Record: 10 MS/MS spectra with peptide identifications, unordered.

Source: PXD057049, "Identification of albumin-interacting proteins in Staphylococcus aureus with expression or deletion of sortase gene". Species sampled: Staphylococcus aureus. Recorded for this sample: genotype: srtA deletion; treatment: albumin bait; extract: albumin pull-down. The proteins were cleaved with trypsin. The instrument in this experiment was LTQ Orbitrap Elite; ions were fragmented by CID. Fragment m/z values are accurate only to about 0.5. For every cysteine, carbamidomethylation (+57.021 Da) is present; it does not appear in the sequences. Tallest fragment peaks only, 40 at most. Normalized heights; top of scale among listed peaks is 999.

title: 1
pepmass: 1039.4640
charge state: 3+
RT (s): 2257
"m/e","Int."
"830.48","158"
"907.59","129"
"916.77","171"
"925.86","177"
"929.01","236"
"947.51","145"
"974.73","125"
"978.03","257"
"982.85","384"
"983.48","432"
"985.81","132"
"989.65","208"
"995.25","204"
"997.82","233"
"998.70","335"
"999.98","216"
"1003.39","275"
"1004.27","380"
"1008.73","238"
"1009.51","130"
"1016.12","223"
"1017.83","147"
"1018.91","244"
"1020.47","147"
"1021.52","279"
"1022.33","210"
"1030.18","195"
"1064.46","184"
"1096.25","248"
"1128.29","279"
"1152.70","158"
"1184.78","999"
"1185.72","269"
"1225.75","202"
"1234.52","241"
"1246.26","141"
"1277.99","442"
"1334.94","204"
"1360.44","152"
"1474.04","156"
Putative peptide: GLYDNSVIM(ox)IYGDHYGISENHNNAM(ox)EK (0.90)
What each peak is: 1184.78 -> y20 2+, 1277.99 -> y22 2+, 982.85 -> y25 3+, 1128.29 -> y19 2+, 1234.52 -> y21 2+, 997.82 -> y17 2+, 1334.94 -> y23 2+, 916.77 -> y16 2+, 830.48 -> y14 2+, 1474.04 -> y25 2+, 1246.26 -> b22-H2O 2+

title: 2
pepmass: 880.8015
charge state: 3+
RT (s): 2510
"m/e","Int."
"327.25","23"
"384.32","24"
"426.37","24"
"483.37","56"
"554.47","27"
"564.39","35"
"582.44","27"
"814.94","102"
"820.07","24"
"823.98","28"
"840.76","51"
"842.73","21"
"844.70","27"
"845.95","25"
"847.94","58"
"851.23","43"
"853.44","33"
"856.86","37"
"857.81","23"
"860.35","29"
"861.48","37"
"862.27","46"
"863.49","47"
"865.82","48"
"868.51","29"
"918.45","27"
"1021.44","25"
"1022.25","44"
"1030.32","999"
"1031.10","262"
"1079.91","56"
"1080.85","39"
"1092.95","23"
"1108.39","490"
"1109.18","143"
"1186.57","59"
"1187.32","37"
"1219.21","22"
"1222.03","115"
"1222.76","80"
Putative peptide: VVAGVGVPQITAIYDCATEARKHGK (0.90)
What each peak is: 1030.32 -> y18 2+, 1108.39 -> y20 2+, 1222.03 -> y23 2+, 814.94 -> y23 3+, 483.37 -> b6, 564.39 -> b7-H2O, 582.44 -> b7, 426.37 -> b5, 327.25 -> b4, 1219.21 -> b23 2+

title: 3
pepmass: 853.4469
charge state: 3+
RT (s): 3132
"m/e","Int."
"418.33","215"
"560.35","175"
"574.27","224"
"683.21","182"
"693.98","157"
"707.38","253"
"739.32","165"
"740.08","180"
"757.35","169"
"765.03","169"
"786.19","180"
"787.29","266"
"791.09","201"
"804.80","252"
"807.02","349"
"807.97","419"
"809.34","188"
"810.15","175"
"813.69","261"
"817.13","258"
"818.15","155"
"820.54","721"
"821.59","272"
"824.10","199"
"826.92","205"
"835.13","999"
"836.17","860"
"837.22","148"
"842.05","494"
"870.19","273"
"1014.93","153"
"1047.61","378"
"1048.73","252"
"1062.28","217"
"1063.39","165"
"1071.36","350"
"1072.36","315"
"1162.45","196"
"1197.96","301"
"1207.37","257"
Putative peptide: GTSIHLDFPSVGATQNIIM(ox)AASLAK (0.90)
What each peak is: 820.54 -> y8, 1047.61 -> y10, 1071.36 -> b21 2+, 870.19 -> b17 2+, 821.59 -> y8 13C, 813.69 -> b16 2+, 707.38 -> y7, 1048.73 -> y10 13C, 1062.28 -> b21-H2O 2+, 418.33 -> y4, 560.35 -> y6, 693.98 -> y14-H2O 2+

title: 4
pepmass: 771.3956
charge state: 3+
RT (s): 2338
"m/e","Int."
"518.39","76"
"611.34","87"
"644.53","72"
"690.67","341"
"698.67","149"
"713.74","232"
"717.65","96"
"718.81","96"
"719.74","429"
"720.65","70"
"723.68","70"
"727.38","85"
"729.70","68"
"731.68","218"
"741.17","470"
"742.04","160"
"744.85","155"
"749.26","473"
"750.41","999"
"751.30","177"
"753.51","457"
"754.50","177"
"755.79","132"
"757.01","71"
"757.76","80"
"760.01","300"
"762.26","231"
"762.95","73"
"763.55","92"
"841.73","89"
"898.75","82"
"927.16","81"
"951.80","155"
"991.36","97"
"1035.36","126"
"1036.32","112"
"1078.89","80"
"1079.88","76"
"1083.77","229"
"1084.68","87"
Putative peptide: GVSPYKFLLSHGFVM(ox)DGEGKK (0.90)
What each peak is: 719.74 -> y19 3+, 690.67 -> y18 3+, 762.26 -> y7-H2O or b7-NH3, 1083.77 -> b20 2+, 1035.36 -> y18 2+, 991.36 -> b18 2+, 717.65 -> b13 2+, 1078.89 -> y19 2+, 518.39 -> y5

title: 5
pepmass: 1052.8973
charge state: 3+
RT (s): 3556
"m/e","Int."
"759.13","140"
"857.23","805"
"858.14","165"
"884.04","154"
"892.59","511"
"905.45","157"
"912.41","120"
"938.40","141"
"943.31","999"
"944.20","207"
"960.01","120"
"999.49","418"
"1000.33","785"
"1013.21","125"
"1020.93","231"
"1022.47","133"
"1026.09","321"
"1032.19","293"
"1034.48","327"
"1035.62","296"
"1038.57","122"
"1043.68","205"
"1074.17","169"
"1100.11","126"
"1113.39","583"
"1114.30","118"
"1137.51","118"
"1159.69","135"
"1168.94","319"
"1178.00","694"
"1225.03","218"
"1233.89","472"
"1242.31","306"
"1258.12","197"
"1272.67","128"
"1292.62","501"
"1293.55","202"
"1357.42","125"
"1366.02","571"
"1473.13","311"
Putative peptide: IVDVM(ox)TQENLITAPVNTTLEEAEKILQK (0.90)
What each peak is: 943.31 -> y17 2+, 857.23 -> y15 2+, 1178.00 -> y21 2+, 1113.39 -> y20 2+, 1366.02 -> y24 2+, 892.59 -> y16 2+, 1292.62 -> y23 2+, 999.49 -> y18 2+, 1473.13 -> y26 2+, 759.13 -> y13 2+, 1159.69 -> b10, 1272.67 -> b11, 1100.11 -> b20 2+

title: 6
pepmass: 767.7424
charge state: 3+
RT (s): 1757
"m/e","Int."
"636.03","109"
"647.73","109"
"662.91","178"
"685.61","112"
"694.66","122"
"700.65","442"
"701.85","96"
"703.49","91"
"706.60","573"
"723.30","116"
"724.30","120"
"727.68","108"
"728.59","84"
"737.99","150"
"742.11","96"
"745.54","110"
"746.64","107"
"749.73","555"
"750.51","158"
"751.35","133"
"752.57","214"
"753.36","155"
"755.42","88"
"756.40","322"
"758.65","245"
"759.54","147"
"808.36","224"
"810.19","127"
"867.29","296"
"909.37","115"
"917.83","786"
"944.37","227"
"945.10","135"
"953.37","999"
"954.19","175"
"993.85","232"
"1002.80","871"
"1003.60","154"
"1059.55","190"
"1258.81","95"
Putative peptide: AIIVATNDNEAVAIKDM(ox)QLAGK (0.90)
What each peak is: 953.37 -> y18 2+, 1002.80 -> y19 2+, 917.83 -> y17 2+, 706.60 -> y20 3+, 867.29 -> y16 2+, 752.57 -> y14 2+, 810.19 -> y15 2+

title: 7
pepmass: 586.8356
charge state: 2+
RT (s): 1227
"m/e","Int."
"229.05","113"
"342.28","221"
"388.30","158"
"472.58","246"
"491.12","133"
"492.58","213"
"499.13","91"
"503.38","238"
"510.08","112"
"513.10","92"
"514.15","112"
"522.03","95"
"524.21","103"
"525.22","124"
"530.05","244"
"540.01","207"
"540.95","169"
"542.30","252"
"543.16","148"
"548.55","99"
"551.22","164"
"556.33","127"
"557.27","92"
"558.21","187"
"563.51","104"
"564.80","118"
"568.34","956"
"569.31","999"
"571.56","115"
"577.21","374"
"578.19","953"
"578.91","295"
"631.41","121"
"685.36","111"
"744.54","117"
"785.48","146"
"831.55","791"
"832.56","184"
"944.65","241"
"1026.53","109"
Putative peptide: NNISLKDIQK (0.99)
What each peak is: 578.19 -> parent-H2O 2+, 831.55 -> y7, 542.30 -> b5, 530.05 -> y9 2+, 944.65 -> y8, 503.38 -> y4, 342.28 -> b3, 832.56 -> y7 13C, 388.30 -> y3, 785.48 -> b7, 631.41 -> y5, 744.54 -> y6, 229.05 -> b2, 1026.53 -> b9

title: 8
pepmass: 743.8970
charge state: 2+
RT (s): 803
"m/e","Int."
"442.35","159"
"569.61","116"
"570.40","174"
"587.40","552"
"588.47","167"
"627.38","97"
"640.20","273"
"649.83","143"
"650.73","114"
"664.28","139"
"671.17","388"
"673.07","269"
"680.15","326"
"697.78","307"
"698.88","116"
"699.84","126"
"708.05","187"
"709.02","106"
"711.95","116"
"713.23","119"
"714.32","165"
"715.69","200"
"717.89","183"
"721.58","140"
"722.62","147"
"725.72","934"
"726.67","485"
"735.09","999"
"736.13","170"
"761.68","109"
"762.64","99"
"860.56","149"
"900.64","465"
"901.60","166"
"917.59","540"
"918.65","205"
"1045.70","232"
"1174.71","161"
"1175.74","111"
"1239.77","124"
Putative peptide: AAGIEKGSGEPNKTK (0.99)
What each peak is: 735.09 -> parent-H2O 2+, 587.40 -> y5, 917.59 -> y9, 900.64 -> b10, 671.17 -> b14 2+, 673.07 -> y13 2+, 1045.70 -> y10, 918.65 -> y9 13C, 570.40 -> b6, 588.47 -> y5 13C, 901.60 -> b10 13C, 1174.71 -> y11, 442.35 -> b5, 860.56 -> y8, 1239.77 -> b13, 1175.74 -> y11 13C, 627.38 -> b7

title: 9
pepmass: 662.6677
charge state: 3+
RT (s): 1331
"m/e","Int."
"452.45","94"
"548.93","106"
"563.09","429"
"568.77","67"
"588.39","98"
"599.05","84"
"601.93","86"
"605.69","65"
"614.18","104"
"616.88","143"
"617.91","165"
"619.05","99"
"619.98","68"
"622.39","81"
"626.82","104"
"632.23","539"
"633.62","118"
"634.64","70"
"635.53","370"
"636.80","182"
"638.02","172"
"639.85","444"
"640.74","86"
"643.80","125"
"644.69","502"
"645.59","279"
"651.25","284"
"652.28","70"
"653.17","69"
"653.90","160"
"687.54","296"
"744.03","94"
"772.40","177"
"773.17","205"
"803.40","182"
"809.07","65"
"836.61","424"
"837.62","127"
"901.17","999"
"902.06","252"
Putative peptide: GQEGAGIVVSDQNELKGER (0.90)
What each peak is: 901.17 -> y17 2+, 836.61 -> y16 2+, 687.54 -> y12 2+, 772.40 -> y14 2+, 588.39 -> y10 2+, 744.03 -> y13 2+

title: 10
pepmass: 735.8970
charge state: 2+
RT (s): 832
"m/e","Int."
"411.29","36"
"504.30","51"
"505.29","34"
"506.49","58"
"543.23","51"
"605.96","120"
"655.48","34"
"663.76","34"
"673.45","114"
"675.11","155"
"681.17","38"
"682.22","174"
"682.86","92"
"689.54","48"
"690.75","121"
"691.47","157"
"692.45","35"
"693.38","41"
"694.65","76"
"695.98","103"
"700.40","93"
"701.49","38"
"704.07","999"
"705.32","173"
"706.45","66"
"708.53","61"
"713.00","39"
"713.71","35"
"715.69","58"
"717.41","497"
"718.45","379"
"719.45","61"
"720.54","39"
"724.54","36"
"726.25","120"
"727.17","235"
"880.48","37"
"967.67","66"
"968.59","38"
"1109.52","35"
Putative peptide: M(ox)LKDSGANKVHVR (0.90)
What each peak is: 727.17 -> parent-H2O 2+, 691.47 -> a7, 605.96 -> y11 2+, 967.67 -> y9, 504.30 -> b4, 968.59 -> y9 13C, 880.48 -> y8, 411.29 -> y3